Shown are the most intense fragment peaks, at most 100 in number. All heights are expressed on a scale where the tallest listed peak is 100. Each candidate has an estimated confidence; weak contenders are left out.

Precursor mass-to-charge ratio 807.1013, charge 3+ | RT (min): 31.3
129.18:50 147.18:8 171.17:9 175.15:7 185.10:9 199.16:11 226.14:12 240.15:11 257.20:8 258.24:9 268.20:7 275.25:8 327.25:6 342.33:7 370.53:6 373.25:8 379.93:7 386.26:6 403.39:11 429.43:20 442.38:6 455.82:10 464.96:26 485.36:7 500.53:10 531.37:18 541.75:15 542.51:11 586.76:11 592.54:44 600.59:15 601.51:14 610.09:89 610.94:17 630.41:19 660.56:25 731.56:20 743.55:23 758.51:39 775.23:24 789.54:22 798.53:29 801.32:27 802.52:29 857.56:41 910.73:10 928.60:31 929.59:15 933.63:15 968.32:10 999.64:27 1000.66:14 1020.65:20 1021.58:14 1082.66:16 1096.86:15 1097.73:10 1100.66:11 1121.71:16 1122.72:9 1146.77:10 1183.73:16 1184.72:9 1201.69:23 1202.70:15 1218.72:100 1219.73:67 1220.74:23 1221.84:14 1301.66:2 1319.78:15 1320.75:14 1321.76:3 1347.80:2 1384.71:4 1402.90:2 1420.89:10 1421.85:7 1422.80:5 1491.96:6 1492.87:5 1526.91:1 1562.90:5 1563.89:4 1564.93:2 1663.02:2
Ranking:
- KVASVDSAVAATTPTSMATVQKQK (very strong)
PTMs: none | Error: +1.3 ppm | Share of listed intensity explained: 72% | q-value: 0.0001 | Protein: Protein CUSTOS (CUSTOS, Q96C57) | Position in protein: 199-222 | Measured neutral mass: 2418.282 Da
Assignments: y1-H2O 129.18 | y1 147.18 | y2-H2O 257.20 | y2-NH3 258.24 | y2 275.25 | b8²⁺ 379.93 | y3 403.39 | b9²⁺ 429.43 | b10²⁺ 464.96 | b5 485.36 | b11²⁺ 500.53 | y4 531.37 | b13-H2O²⁺ 592.54 | y11²⁺ 610.09 | y5 630.41 | y12²⁺ 660.56 | y6 731.56 | b8 758.51 | y7 802.52 | b9 857.56 | y18²⁺ 910.73 | b10 928.60 | b10 13C 929.59 | y8 933.63 | y19²⁺ 968.32 | b11 999.64 | b11 13C 1000.66 | y9 1020.65 | y9 13C 1021.58 | b12-H2O 1082.66 | y22²⁺ 1096.86 | b12 1100.66 | y10 1121.71 | y10 13C 1122.72 | b13-H2O 1183.73 | b13-H2O 13C 1184.72 | b13 1201.69 | b13 13C 1202.70 | y11 1218.72 | y11 13C 1219.73 | y12 1319.78 | y12 13C 1320.75 | y13-H2O 1402.90 | y13 1420.89 | y13 13C 1421.85 | y14 1491.96 | y14 13C 1492.87 | y15 1562.90 | y15 13C 1563.89

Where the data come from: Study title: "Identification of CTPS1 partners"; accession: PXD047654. The sample material stems from Homo sapiens. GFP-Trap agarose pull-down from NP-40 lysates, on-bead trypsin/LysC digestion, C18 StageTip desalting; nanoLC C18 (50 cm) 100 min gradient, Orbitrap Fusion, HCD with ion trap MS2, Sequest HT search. Experimental condition: strain: HEK293T; material: cells; extract: GFP-Trap immunoprecipitate, on-bead tryptic digest. Digestion protease: trypsin. Acquired on Orbitrap Fusion with HCD. MS2 resolution: low (0.5 m/z tolerance).